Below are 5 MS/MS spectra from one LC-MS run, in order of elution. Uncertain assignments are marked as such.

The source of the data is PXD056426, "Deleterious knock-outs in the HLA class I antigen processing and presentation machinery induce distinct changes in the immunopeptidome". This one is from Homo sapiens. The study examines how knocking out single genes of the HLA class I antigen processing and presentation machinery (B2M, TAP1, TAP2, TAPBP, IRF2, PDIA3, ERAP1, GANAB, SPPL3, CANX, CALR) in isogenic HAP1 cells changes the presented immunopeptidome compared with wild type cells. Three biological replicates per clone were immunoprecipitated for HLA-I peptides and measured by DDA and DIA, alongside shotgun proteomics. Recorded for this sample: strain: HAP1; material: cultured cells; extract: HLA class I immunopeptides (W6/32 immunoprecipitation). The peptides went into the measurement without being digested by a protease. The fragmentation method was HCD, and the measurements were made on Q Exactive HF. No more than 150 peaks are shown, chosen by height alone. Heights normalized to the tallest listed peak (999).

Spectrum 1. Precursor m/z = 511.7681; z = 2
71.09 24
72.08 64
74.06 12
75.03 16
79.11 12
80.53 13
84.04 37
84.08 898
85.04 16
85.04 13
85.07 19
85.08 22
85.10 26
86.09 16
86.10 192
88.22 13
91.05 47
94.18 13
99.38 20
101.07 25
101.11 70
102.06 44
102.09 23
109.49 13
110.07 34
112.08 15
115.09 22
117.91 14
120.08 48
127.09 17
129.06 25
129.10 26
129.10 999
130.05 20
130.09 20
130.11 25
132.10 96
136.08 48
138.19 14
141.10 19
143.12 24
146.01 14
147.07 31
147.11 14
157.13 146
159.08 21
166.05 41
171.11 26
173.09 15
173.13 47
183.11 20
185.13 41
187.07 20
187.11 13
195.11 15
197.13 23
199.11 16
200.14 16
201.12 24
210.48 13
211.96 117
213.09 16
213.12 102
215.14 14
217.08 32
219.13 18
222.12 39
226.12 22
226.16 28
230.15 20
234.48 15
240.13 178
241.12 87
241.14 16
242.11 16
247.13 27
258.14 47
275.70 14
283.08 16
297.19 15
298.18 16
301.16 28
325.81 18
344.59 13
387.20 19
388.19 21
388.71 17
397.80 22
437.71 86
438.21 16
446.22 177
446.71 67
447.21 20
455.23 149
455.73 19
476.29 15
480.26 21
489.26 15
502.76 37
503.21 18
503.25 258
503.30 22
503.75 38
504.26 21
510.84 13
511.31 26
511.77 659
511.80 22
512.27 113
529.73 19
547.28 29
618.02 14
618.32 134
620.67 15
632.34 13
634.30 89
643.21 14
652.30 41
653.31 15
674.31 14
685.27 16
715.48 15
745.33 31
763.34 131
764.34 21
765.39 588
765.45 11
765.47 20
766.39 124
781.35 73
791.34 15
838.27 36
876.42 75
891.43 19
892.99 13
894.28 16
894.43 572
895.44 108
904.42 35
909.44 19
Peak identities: 84.04 [imm E-18]; 84.08 [imm K-17]; 86.10 [imm L/I]; 101.11 [a1]; 102.06 [imm E]; 120.08 [imm F]; 132.10 [y1]; 230.15 [a2]; 240.13 [b2-18]; 241.12 [b2-17]; 241.14 [b2-18 isotope]; 247.13 [y2]; 258.14 [b2]; 387.20 [b3-18]; 388.19 [b3-17]; 388.71 [b7^2]; 437.71 [b8-17^2]; 438.21 [b8-17^2 isotope]; 446.22 [b8^2]; 502.76 [parent-18^2]; 503.25 [parent-17^2]; 503.75 [parent-17^2 isotope]; 504.26 [int. EFAR]; 511.77 [parent^2]; 512.27 [parent^2 isotope]; 547.28 [y5]; 618.32 [y6]; 765.39 [y7]; 766.39 [y7 isotope]; 876.42 [y8-18]; 891.43 [b8]; 894.43 [y8]; 895.44 [y8 isotope]
Peptide: KEFARGSDL
Conf.: confident
Other candidates: none close
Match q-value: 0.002
Neutral mass: 1021.522 Da

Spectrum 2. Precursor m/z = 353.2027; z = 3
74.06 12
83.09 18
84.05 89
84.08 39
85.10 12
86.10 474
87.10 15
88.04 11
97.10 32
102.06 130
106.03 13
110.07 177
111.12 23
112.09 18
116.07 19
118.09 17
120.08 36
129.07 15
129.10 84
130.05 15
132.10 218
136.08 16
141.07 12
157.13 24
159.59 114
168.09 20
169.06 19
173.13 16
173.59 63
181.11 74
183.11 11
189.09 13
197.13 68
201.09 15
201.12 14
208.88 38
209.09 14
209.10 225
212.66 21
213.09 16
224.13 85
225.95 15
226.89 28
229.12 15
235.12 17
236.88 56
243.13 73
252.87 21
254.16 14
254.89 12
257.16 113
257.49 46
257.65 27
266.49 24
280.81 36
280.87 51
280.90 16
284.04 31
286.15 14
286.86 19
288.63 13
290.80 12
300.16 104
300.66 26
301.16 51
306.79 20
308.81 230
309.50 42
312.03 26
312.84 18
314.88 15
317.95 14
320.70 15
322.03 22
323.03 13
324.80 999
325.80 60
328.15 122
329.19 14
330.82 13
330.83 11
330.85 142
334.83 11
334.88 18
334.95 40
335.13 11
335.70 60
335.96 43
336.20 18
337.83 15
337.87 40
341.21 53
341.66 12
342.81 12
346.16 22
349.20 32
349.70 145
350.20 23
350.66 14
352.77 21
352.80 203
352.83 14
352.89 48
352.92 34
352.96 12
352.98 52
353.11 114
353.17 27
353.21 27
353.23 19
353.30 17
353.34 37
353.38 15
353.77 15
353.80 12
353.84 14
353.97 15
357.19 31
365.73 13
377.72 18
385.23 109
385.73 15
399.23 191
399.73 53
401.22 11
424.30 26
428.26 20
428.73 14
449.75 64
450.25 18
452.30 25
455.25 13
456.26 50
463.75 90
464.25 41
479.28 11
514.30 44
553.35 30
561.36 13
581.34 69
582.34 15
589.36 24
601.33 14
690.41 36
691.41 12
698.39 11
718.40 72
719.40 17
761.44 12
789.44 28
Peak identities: 84.05 [imm E-18]; 86.10 [imm L/I]; 87.10 [imm L/I isotope]; 102.06 [imm E]; 110.07 [imm H]; 112.09 [imm R-17]; 132.10 [y1]; 173.59 [b3^2]; 181.11 [a2]; 209.10 [b2]; 243.13 [y2-18]; 300.16 [b5^2]; 300.66 [b5^2 isotope]; 328.15 [b3-18]; 346.16 [b3]; 349.70 [b6^2]; 350.20 [b6^2 isotope]; 353.23 [int. PRV]; 399.23 [b7^2]; 399.73 [b7^2 isotope]; 452.30 [int. PRVV]; 463.75 [b8^2]; 464.25 [b8^2 isotope]; 581.34 [int. PRVVE]; 582.34 [int. PRVVE isotope]; 698.39 [b6]
Peptide: HAHPRVVEL
Conf.: confident
Other candidates: none close
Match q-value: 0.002
Neutral mass: 1056.586 Da

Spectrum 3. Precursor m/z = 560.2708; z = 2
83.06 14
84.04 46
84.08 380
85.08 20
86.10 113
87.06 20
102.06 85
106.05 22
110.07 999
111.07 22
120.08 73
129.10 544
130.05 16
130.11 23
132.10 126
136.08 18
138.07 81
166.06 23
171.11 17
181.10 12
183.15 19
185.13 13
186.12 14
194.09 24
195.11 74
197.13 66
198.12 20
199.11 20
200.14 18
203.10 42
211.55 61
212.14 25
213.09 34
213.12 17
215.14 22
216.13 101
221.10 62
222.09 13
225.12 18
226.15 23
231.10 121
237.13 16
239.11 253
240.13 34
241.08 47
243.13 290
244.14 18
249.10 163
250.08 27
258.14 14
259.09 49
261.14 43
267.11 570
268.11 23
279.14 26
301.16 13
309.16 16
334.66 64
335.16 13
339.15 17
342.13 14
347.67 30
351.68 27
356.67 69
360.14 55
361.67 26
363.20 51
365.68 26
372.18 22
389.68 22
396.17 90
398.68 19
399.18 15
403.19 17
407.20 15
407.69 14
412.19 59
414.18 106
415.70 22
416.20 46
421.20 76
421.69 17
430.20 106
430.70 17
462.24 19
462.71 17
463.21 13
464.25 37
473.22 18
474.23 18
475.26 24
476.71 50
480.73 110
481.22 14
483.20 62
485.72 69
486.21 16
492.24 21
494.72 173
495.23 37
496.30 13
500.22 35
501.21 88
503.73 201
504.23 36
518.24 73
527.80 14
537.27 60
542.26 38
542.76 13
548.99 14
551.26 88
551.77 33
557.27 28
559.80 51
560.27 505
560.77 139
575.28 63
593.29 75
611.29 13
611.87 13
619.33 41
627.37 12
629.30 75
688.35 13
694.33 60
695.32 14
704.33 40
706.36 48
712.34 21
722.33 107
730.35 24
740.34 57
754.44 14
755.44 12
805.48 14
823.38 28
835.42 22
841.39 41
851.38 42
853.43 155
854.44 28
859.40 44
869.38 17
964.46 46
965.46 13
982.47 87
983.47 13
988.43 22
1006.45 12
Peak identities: 84.04 [imm E-18]; 84.08 [imm K-17]; 85.08 [imm K-17 isotope]; 86.10 [imm L/I]; 102.06 [imm E]; 110.07 [imm H]; 111.07 [imm H isotope]; 120.08 [imm F]; 132.10 [y1]; 198.12 [int. SK-18]; 203.10 [int. TE-28]; 213.09 [int. TE-18]; 216.13 [int. SK]; 231.10 [int. TE]; 239.11 [a2]; 241.08 [int. EE-18]; 243.13 [y2-18]; 244.14 [y2-18 isotope]; 249.10 [b2-18]; 259.09 [int. EE]; 261.14 [y2]; 267.11 [b2]; 268.11 [b2 isotope]; 342.13 [int. TEE-18]; 356.67 [b6-18^2]; 360.14 [int. TEE]; 363.20 [int. FSK]; 365.68 [b6^2]; 372.18 [y3-18]; 396.17 [b3-18]; 414.18 [b3]; 421.20 [b7-18^2]; 421.69 [b7-18^2 isotope]; 430.20 [b7^2]; 430.70 [b7^2 isotope]; 464.25 [int. FSKT]; 473.22 [y4-18]; 483.20 [b4-18]; 485.72 [b8-18^2]; 486.21 [b8-18^2 isotope]; 492.24 [int. EFSK]; 494.72 [b8^2]; 495.23 [b8^2 isotope]; 501.21 [b4]; 551.26 [parent-18^2]; 551.77 [parent-18^2 isotope]; 560.27 [parent^2]; 560.77 [parent^2 isotope]; 611.29 [b5-18]; 619.33 [y5]; 629.30 [b5]; 688.35 [y6-18]; 706.36 [y6]; 712.34 [b6-18]; 730.35 [b6]; 835.42 [y7-18]; 841.39 [b7-18]; 853.43 [y7]; 854.44 [y7 isotope]; 859.40 [b7]; 964.46 [y8-18]; 965.46 [y8-18 isotope]; 982.47 [y8]; 983.47 [y8 isotope]; 988.43 [b8]
Peptide: HEFSKTEEL
Conf.: confident
Other candidates: none close
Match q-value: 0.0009
Neutral mass: 1118.527 Da

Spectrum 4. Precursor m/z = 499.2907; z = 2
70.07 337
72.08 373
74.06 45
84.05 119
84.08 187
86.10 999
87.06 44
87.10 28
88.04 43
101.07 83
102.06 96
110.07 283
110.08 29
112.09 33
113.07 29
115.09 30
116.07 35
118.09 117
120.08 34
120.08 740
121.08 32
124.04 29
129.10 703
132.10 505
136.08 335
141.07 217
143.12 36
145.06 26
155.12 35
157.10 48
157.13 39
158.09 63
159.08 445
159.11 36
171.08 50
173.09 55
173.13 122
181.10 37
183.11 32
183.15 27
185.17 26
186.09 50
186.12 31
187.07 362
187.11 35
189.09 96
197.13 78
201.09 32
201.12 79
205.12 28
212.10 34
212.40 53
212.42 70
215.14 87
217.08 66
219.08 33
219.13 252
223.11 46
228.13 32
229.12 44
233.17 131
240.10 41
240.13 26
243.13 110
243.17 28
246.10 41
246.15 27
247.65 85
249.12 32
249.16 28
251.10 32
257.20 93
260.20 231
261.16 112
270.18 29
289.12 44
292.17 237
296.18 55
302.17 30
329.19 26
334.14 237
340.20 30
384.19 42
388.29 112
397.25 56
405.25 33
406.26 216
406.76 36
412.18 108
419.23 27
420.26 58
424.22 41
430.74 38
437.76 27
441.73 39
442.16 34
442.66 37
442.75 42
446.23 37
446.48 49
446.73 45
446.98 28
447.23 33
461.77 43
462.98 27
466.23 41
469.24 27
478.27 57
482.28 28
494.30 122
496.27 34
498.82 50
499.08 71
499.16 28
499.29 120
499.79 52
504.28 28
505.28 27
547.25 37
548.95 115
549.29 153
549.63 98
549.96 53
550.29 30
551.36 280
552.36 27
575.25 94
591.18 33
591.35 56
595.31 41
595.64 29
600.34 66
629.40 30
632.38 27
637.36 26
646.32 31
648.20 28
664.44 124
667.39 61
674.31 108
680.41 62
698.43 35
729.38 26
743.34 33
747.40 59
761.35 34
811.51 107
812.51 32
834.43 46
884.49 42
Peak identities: 84.05 [imm E-18]; 84.08 [imm K-17]; 86.10 [imm L/I]; 87.10 [imm L/I isotope]; 102.06 [imm E]; 120.08 [imm F]; 121.08 [imm F isotope]; 132.10 [y1]; 136.08 [imm Y]; 159.08 [a2]; 187.07 [b2]; 243.17 [y2-17]; 260.20 [y2]; 334.14 [b3]; 388.29 [y3]; 405.25 [int. LYK]; 406.26 [y6^2]; 406.76 [y6^2 isotope]; 419.23 [a4]; 420.26 [int. YKK]; 424.22 [int. FLY]; 447.23 [b4]; 461.77 [y7-18^2]; 499.29 [parent^2]; 499.79 [parent^2 isotope]; 551.36 [y4]; 552.36 [y4 isotope]; 664.44 [y5]; 811.51 [y6]; 812.51 [y6 isotope]
Peptide: GEFLYKKL
Conf.: confident
Other candidates: none close
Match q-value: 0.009
Neutral mass: 996.567 Da

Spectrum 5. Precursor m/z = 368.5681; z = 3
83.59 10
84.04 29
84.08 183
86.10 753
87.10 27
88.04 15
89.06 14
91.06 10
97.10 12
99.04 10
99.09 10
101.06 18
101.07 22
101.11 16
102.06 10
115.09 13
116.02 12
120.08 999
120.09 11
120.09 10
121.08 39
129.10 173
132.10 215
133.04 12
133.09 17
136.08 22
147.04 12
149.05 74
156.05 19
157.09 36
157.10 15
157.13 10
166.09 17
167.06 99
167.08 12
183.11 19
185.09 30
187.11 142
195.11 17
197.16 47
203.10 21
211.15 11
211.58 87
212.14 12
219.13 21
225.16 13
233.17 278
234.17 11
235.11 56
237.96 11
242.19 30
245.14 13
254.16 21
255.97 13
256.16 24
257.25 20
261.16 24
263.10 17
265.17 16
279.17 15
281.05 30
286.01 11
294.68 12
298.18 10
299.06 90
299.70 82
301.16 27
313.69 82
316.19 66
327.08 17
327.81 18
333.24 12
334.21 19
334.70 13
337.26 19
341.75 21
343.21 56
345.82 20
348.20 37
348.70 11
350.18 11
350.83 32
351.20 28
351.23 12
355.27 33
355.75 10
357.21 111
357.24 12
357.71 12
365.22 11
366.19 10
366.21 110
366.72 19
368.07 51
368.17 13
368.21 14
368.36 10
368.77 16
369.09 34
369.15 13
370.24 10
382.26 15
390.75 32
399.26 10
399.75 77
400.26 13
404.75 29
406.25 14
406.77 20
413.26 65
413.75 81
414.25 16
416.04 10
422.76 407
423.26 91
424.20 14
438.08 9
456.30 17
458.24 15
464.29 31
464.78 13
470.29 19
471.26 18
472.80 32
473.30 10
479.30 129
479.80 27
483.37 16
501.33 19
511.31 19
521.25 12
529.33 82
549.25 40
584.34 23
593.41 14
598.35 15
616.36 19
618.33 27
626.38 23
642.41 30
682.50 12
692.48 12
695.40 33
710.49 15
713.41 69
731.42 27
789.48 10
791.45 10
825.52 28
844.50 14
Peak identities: none made
Peptide: no peptide assigned
Neutral mass: 1102.682 Da